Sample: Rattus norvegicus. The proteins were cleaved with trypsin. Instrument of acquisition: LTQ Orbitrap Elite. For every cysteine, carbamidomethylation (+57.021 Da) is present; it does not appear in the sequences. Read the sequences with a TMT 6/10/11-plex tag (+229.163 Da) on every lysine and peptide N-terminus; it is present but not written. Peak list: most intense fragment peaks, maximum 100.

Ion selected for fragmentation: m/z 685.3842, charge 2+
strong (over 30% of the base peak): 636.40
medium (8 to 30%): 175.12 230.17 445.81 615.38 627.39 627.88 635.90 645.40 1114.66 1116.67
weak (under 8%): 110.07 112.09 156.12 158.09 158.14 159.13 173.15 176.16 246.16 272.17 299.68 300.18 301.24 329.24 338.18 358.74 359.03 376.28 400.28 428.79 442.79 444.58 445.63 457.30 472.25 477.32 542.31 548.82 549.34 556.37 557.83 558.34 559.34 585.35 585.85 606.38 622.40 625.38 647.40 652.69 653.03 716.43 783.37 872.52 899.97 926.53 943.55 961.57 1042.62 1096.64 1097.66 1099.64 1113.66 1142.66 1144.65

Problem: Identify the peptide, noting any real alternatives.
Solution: VAGVS[Phospho]KDR
P(correct): 99%

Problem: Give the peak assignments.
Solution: imm. R-NH3 = 112.09; y1-NH3 = 158.09; y1 = 175.12; cleaved tag = 230.17; a1 = 301.24; b1 = 329.24; b2 = 400.28; b3 = 457.30; b7-H3PO4++ = 549.34; b4 = 556.37; b5-H3PO4 = 625.38; prec-H3PO4++ = 636.40; y3 = 647.40; y4-H3PO4 = 716.43; y6-H3PO4 = 872.52; y7-H3PO4 = 943.55; b7-H3PO4 = 1097.66

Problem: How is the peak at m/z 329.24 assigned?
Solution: The signal at m/z 329.24 is annotated b1: the first residue (V), charge 1+.

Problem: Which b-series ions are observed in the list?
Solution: b1, b2, b3 and b4.

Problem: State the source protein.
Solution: Microtubule-associated protein tau (Mapt, P19332), residues 370 to 377; the same sequence is also encoded elsewhere (other genes: 2).

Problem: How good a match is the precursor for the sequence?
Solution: Computed m/z 685.3839, giving +0.5 ppm error.